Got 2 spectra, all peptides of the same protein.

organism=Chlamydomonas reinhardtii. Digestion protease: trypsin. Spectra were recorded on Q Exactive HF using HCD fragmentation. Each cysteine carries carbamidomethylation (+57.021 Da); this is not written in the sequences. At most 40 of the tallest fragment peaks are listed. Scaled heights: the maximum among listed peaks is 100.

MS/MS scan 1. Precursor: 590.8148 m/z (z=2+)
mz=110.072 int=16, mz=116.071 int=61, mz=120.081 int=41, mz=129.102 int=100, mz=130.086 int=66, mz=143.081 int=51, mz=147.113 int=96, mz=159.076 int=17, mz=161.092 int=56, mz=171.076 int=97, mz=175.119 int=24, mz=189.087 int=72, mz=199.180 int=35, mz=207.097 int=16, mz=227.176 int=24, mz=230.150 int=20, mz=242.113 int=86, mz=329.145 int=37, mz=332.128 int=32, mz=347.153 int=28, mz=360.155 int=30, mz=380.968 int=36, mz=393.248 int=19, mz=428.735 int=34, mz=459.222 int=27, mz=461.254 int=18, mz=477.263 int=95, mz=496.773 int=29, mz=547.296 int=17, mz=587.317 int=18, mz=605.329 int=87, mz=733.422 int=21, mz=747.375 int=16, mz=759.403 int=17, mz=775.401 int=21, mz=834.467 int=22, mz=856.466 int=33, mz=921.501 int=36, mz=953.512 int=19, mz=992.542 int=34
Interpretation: STASTKPDFVK
Confidence: 99%
Marked peaks: immonium F at 120.081; y1-H2O at 129.102; y1-NH3 at 130.086; y1 at 147.113; int AS at 159.076; a2 at 161.092; b2-H2O at 171.076; b2 at 189.087; int TK at 230.150; b3-H2O at 242.113; b4-H2O at 329.145; b4 at 347.153; int PDF at 360.155; y3 at 393.248; b9-H2O^2 at 459.222; y8^2 at 461.254; y9^2 at 496.773; y10^2 at 547.296; y5-H2O at 587.317; y5 at 605.329; y6 at 733.422; y7 at 834.467; y8 at 921.501; y9 at 992.542

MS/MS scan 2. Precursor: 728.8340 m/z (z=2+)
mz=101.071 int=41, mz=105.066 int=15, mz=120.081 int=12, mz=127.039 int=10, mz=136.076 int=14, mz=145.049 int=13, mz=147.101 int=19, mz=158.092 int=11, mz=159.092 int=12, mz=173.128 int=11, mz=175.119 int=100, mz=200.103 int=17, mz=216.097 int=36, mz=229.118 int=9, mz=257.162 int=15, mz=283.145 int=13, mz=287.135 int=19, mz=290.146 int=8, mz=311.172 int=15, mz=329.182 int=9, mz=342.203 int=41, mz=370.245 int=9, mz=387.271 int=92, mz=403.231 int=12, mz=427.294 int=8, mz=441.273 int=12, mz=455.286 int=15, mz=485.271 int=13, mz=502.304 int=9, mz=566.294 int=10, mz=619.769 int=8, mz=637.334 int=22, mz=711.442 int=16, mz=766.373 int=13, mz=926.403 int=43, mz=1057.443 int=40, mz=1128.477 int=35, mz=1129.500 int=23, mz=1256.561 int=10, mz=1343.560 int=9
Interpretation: ISQAMCEAYLDR
Confidence: 99%
Marked peaks: immonium Q at 101.071; immonium Y at 136.076; y1-NH3 at 158.092; a2 at 173.128; y1 at 175.119; int QA at 200.103; int SQ at 216.097; int LD at 229.118; int SQA at 287.135; y2 at 290.146; b3-H2O at 311.172; b3 at 329.182; y3 at 403.231; y4 at 566.294; y10-H2O^2 at 619.769; y5 at 637.334; y6 at 766.373; y7 at 926.403; y8 at 1057.443; y9 at 1128.477; y11 at 1343.560

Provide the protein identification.
Flagellar associated protein (CHLRE_06g297200v5, A0A2K3DQN7).

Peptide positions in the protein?
ISQAMCEAYLDR (61-72), STASTKPDFVK (356-366).

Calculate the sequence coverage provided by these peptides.
They cover 23 of 446 residues (5%).